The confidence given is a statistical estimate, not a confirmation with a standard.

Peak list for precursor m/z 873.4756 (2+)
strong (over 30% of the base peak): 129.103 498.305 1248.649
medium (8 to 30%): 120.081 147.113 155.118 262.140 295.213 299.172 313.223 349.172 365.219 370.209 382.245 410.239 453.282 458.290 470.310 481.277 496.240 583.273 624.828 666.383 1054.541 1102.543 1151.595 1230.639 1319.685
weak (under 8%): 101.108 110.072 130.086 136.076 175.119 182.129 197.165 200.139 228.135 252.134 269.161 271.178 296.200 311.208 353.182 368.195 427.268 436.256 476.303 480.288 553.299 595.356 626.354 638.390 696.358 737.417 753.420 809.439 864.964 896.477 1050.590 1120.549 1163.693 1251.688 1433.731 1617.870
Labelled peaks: 147.113 [y1 +K]; 262.140 [y2 +D]; 349.172 [y3 +S]; 496.240 [y4 +F]; 583.273 [y5 +S]; 696.358 [y6 +I]; 809.439 [y7 +L]; 896.477 [y8 +S]; 1054.541 [y10 +GT]; 1151.595 [y11 +P]; 1248.649 [y12 +P]; 624.828 [y12²⁺]; 1319.685 [y13 +A]; 1433.731 [y14 +N]; 200.139 [b2 +KA]; 313.223 [b3 +L]; 427.268 [b4 +N]; 498.305 [b5 +A]; 595.356 [b6 +P]; 1050.590 [b11]; 129.103 [y1-H2O]; 130.086 [y1-NH3]; 1230.639 [y12-H2O]; 182.129 [b2-H2O]; 295.213 [b3-H2O]; 296.200 [b3-NH3]; 410.239 [b4-NH3]; 480.288 [b5-H2O]; 481.277 [b5-NH3]; 101.108 [a1]; 470.310 [a5]; 864.964 [p-NH3²⁺]; 228.135 [int. LN]; 252.134 [int. PPG]; 299.172 [int. ALN]; 353.182 [int. PPGT]; 370.209 [int. ALNA]; 553.299 [int. PPGTSL]; 120.081 [immonium F]
Proposed peptide: KALNAPPGTSLISFSDK (very high, 99%)
Modified residues: none | Elemental formula: C78H128N20O25 | Calculated monoisotopic mass: 1744.9359 Da | Bond coverage: 14 of 16 | Neutral mass: 1744.937 Da | Residues the ladder does not order: K1-A2, G8-T9

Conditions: Sample source (organism): Homo sapiens. Recorded for this sample: material: liver tissue; method: LC-MS/MS, Q Exactive HF. Fragmentation technique: HCD.